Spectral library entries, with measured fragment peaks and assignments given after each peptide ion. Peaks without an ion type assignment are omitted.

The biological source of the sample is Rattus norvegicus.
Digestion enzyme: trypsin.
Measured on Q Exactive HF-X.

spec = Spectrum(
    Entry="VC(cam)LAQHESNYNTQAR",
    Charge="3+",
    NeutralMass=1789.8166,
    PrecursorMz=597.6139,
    data={260.11: (100, "b2"), 1082.48: (57, "y9"), 589.30: (49, "y5"), 136.08: (43, "immonium Y"), 133.04: (42, "immonium C(cam)"), 246.16: (38, "y2"), 1219.54: (34, "y10"), 475.26: (32, "y4"), 953.44: (32, "y8"), 232.11: (27, "a2"), 345.16: (27, "internal C(cam)LA"), 175.12: (26, "y1"), 610.27: (23, "y10 2+"), 374.21: (23, "y3"), 752.36: (19, "y6")}
)
ID confidence: 99%